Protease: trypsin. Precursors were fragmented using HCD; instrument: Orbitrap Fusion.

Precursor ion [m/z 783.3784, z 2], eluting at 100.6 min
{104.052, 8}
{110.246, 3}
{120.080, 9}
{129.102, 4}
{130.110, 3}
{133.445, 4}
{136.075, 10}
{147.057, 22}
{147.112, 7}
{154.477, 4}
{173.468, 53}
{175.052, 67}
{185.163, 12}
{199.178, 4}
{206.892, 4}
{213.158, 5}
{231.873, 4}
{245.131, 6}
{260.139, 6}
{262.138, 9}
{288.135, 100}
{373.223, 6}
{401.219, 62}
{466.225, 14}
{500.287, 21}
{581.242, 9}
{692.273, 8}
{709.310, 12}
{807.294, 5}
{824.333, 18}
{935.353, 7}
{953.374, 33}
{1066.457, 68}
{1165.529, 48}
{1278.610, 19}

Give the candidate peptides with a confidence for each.
(carb)-MIIVIEDQDGFDK
Confidence: 90%

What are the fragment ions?
immonium M = 104.052; immonium F = 120.080; y1-18 = 129.102; a1 = 147.057; y1 = 147.112; b1 = 175.052; internal-IV-28 = 185.163; internal-IV = 213.158; a2 = 260.139; y2 = 262.138; b2 = 288.135; a3 = 373.223; b3 = 401.219; y4 = 466.225; b4 = 500.287; y6 = 709.310; y7 = 824.333; y8 = 953.374; y9 = 1066.457; y10 = 1165.529; y11 = 1278.610

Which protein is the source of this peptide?
von Willebrand factor A domain-containing 7-like protein (ROHU_035706, A0A498LD80), residues 1 to 13.

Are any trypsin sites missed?
No, none.

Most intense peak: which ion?
It is b2 at m/z 288.135: the first 2 residues (MI), charge 1+.

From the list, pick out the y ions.
y1, y2, y4, y6, y7, y8, y9, y10 and y11.